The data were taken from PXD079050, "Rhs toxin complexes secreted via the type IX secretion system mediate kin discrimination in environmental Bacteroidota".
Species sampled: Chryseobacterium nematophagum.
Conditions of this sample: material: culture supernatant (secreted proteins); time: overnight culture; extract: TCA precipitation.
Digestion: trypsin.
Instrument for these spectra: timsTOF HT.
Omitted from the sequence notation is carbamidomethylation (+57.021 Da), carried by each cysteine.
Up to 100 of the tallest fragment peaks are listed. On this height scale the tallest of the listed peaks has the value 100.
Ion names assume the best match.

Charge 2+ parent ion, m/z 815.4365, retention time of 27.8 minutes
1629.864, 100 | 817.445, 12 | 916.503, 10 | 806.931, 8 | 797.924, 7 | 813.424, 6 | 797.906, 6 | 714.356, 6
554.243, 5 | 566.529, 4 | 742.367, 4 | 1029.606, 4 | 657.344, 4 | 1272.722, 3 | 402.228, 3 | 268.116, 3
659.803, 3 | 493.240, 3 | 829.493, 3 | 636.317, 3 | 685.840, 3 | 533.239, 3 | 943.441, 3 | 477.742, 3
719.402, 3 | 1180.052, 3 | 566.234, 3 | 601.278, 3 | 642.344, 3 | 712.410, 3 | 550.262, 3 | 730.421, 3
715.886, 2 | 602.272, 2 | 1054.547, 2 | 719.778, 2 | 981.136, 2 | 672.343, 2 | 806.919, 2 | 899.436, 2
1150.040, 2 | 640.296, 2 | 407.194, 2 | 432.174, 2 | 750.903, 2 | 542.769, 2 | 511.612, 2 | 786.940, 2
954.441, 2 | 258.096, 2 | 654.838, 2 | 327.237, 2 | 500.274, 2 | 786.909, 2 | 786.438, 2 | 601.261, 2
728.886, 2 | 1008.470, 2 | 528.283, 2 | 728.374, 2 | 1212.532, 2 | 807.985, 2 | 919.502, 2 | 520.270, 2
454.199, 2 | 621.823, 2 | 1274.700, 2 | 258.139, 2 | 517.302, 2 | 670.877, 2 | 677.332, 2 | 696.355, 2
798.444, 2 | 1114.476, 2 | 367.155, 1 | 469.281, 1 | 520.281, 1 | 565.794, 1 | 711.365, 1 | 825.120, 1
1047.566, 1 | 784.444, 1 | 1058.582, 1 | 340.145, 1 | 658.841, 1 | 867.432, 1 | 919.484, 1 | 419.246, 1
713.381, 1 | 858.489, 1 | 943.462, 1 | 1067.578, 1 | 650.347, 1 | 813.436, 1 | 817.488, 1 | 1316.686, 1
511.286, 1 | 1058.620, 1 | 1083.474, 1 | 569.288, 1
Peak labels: y_4 (517.302); y_6 (730.421); y_7 (817.445); y_8 (916.503); y_9 (1029.606); y_11 (1272.722); y_13^2 (786.909); b_5 (601.278); b_6 (714.356); b_7 (813.424); b_12^2 (685.840); b_13^2 (742.367); y_4-17 (500.274); y_6-18 (712.410); y_6-17 (713.381); b_3-18 (340.145); b_6-18 (696.355); b_12-17^2 (677.332); parent-17^2 (806.919); parent (1629.864); internal YDK (407.194); internal YDKI (520.281)
Possible sequences:
  GHYDKIVSNVQEIK (confidence 99%)
Elemental formula: C72H116N20O23
Intensity explained: 50%
Backbone bonds with an ion: 9 of 13
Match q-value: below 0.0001
Protein match: Glutamine--fructose-6-phosphate aminotransferase [isomerizing] (glmS, A0A3M7TI62)
Position in protein: 533-546